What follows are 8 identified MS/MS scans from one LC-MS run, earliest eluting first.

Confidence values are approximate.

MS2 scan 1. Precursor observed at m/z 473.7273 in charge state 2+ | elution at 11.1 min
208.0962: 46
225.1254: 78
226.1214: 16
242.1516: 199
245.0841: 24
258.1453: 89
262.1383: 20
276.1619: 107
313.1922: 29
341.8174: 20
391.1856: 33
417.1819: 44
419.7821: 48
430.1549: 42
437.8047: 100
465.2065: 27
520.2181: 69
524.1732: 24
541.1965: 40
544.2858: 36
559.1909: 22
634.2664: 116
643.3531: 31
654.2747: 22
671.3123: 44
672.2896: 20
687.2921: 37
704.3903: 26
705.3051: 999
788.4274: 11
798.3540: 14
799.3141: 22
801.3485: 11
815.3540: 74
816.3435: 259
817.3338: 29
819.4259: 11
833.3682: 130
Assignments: 276.1619: y2 | 391.1856: y3 | 520.2181: y4 | 634.2664: y5 | 705.3051: y6 | 833.3682: y7 | 417.1819: y7²⁺ | 242.1516: b2 | 313.1922: b3 | 671.3123: b6 | 258.1453: y2-H2O | 687.2921: y6-H2O | 815.3540: y7-H2O | 816.3435: y7-NH3 | 225.1254: b2-NH3 | 654.2747: b6-NH3 | 465.2065: precursor-NH3²⁺
Proposed peptides:
  LQANEDEK	99%
Bonds covered: 6 of 7
Precursor neutral mass: 945.440 Da
Stretches of unproven order: E7-K8

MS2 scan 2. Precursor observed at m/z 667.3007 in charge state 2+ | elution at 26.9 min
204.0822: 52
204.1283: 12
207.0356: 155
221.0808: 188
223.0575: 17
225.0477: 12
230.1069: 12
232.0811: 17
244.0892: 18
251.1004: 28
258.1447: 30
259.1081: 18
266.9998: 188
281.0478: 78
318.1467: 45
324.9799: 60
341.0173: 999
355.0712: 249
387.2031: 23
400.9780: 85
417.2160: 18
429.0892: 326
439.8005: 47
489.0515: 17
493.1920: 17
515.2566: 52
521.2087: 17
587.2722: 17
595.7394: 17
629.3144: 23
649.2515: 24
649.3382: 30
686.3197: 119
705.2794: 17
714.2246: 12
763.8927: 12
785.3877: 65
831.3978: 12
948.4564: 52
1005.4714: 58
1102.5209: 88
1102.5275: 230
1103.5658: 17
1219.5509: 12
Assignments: 515.2566: y4 | 686.3197: y6 | 785.3877: y7 | 948.4564: y8 | 1005.4714: y9 | 1102.5275: y10 | 204.0822: a2
Proposed peptides:
  C(+57.02)APGYVGNPQDR	99%
Bonds covered: 6 of 11
Precursor neutral mass: 1332.587 Da
Stretches of unproven order: C1-A2, G7-N8, P9-R12

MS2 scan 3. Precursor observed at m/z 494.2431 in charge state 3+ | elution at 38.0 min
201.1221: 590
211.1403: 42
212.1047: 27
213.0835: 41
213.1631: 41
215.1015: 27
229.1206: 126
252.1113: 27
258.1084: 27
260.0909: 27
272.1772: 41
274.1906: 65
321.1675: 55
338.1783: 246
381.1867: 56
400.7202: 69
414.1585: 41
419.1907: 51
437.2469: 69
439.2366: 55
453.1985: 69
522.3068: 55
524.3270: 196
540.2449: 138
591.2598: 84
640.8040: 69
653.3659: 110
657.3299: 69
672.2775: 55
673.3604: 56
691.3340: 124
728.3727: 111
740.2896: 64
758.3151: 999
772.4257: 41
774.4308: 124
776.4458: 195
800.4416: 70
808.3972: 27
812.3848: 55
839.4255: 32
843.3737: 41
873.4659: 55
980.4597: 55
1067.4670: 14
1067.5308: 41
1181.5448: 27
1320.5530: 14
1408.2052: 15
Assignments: 338.1783: y2 | 439.2366: y3 | 657.3299: y5 | 728.3727: y6 | 980.4597: y8 | 1181.5448: y10 | 591.2598: y10²⁺ | 640.8040: y11²⁺ | 691.3340: y12²⁺ | 201.1221: b2 | 258.1084: internal DAA
Proposed peptides:
  VTVNSHDAAFTYR	99%
Bonds covered: 8 of 12
Precursor neutral mass: 1479.707 Da
Stretches of unproven order: N4-S5, H6-D7, A9-F10, Y12-R13

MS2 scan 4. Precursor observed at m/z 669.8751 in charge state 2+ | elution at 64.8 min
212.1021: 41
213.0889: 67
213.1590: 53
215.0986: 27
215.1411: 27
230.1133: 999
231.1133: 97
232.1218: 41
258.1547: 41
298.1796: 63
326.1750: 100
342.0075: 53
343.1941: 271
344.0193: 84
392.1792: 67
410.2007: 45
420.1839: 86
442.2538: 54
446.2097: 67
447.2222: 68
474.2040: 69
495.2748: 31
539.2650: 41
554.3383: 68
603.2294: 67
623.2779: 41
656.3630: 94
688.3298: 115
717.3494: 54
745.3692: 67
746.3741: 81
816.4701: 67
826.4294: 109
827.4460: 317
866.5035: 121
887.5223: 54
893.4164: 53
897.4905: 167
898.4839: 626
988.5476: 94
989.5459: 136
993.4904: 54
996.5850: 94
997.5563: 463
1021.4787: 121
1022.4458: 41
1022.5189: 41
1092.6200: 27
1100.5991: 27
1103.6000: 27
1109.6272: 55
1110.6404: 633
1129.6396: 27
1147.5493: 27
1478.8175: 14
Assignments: 554.3383: y4 | 826.4294: y7 | 897.4905: y8 | 1109.6272: y10 | 230.1133: b2 | 343.1941: b3 | 1092.6200: y10-NH3 | 212.1021: b2-H2O | 213.0889: b2-NH3 | 326.1750: b3-NH3 | 420.1839: internal GTNF
Proposed peptides:
  TQLVAGTNFFIK	90%
Bonds covered: 5 of 11
Precursor neutral mass: 1337.736 Da
Stretches of unproven order: T1-Q2, G6-N8, F9-K12

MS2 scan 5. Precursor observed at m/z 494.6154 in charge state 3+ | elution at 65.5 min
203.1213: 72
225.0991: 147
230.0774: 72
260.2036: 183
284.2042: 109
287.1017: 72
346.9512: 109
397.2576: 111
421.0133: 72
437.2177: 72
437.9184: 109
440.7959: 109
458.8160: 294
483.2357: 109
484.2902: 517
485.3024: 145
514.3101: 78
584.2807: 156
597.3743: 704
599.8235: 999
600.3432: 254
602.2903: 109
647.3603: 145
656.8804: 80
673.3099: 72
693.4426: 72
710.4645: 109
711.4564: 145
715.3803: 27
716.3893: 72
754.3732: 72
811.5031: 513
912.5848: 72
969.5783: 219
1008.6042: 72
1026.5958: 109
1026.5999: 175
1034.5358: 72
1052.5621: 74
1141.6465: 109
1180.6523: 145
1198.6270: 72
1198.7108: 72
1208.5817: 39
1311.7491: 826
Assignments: 397.2576: y3 | 484.2902: y4 | 597.3743: y5 | 710.4645: y6 | 811.5031: y7 | 969.5783: y9 | 1026.5958: y10 | 1198.6270: y12 | 599.8235: y12²⁺ | 1311.7491: y13 | 437.9184: y13³⁺ | 693.4426: y6-NH3 | 1180.6523: y12-H2O | 647.3603: y13-H2O²⁺ | 754.3732: b9-H2O | 225.0991: internal SH | 230.0774: internal GDG | 287.1017: internal GDGG
Proposed peptides:
  GLLGDGGTTLLSHLK	99%
Bonds covered: 9 of 14
Precursor neutral mass: 1480.824 Da
Stretches of unproven order: G1-L2, G4-D5, G7-T8, H13-K15

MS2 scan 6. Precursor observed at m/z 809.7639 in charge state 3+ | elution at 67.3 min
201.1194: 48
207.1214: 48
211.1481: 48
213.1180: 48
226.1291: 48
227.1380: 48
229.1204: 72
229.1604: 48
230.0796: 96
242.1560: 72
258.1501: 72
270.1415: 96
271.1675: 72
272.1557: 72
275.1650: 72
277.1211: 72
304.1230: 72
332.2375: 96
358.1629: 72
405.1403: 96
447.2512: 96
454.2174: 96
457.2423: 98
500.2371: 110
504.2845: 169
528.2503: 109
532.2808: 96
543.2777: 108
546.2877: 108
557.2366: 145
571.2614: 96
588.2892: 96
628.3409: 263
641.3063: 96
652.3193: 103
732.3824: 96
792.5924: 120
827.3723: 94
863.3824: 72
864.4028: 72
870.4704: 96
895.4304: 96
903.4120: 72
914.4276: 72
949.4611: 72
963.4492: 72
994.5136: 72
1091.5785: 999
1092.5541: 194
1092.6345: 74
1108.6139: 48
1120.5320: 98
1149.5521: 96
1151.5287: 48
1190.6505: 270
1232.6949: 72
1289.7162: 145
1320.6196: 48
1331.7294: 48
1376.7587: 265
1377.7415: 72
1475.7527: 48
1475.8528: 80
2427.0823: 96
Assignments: 447.2512: y4 | 504.2845: y5 | 732.3824: y7 | 994.5136: y9 | 1091.5785: y10 | 546.2877: y10²⁺ | 1190.6505: y11 | 1289.7162: y12 | 1376.7587: y13 | 870.4704: y16²⁺ | 272.1557: b3 | 1120.5320: b11-H2O | 230.0796: internal GDG
Proposed peptides:
  GLTSDTIYTVSVVPVYEVGDGKK	90%
Bonds covered: 10 of 22
Precursor neutral mass: 2426.270 Da
Stretches of unproven order: G1-T3, S4-I7, Y8-V10, V15-Y16, E17-V18, D20-K23

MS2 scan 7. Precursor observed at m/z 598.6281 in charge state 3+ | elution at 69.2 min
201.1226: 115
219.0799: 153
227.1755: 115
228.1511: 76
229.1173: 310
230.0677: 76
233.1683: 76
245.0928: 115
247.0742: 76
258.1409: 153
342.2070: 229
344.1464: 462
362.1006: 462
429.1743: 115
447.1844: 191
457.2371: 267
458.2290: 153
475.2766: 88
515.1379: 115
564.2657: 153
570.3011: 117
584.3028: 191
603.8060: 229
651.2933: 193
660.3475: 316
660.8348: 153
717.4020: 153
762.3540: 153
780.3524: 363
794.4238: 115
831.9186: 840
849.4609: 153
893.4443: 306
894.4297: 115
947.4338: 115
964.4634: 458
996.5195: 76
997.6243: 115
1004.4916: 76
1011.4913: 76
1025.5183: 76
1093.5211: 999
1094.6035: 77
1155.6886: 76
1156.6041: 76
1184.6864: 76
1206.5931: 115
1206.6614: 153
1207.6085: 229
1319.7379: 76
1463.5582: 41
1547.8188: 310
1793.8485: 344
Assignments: 780.3524: y6 | 893.4443: y7 | 964.4634: y8 | 1093.5211: y9 | 1206.5931: y10 | 603.8060: y10²⁺ | 660.3475: y11²⁺ | 1547.8188: y13 | 831.9186: y14²⁺ | 247.0742: b2 | 362.1006: b3 | 258.1409: y2-H2O | 762.3540: y6-H2O | 947.4338: y8-NH3 | 996.5195: b9-H2O | 219.0799: a2 | 201.1226: internal DI-CO | 227.1755: internal IL | 229.1173: internal DI | 344.1464: internal DDI
Proposed peptides:
  MDDILIEAIESC(+57.02)KEK	99%
Bonds covered: 9 of 14
Precursor neutral mass: 1792.862 Da
Stretches of unproven order: E10-K15

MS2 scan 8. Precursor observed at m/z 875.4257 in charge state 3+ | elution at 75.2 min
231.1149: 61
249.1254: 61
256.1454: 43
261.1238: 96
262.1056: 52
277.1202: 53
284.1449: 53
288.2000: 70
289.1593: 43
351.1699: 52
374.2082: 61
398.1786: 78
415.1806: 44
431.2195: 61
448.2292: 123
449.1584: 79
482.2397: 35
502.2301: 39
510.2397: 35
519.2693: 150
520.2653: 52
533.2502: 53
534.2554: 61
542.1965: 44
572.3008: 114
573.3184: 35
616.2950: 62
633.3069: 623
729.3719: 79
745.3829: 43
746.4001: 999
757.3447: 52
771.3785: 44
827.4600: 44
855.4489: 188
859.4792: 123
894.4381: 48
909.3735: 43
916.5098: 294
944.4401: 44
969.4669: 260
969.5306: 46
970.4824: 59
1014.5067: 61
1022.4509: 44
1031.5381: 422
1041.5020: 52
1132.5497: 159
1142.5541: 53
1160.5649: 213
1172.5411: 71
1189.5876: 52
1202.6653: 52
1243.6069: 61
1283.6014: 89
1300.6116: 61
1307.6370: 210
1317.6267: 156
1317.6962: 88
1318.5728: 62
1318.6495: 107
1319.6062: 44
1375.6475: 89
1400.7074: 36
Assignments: 288.2000: y2 | 448.2292: y3 | 519.2693: y4 | 633.3069: y5 | 746.4001: y6 | 859.4792: y7 | 916.5098: y8 | 1031.5381: y9 | 1160.5649: y10 | 1307.6370: y11 | 261.1238: b2 | 374.2082: b3 | 572.3008: b5 | 855.4489: b7 | 969.4669: b8 | 1132.5497: b9 | 1189.5876: b10 | 1317.6267: b11 | 616.2950: y5-NH3 | 729.3719: y6-NH3 | 1014.5067: y9-NH3 | 1142.5541: y10-H2O | 1172.5411: b10-NH3 | 1300.6116: b11-NH3 | 249.1254: internal FE-CO | 277.1202: internal FE | 398.1786: internal PWN | 415.1806: internal EDGI | 482.2397: internal PTPW
Proposed peptides:
  YPIPTPWNYGQFEDGILNAC(+57.02)LR	99%
Bonds covered: 17 of 21
Precursor neutral mass: 2623.255 Da
Stretches of unproven order: Y1-P2, P4-T5, P6-W7, L21-R22

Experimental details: The sample derives from Oncorhynchus mykiss. Rainbow trout were bath-exposed to Yersinia ruckeri biotype 1 (CSF007-82) or biotype 2 (A7959-11), or mock-exposed to sterile broth, and the posterior intestinal mucosa was sampled to profile proteome changes. Pools of three fish form three biological replicates per group; these runs are the information-dependent acquisition runs at 3 days post exposure. The sample: material: posterior intestinal mucosa; treatment: mock exposure (sterile tryptic soya broth); time: 3 days post exposure; extract: FASP tryptic digest. Peptides were produced with trypsin as the protease. The instrument was TripleTOF 5600.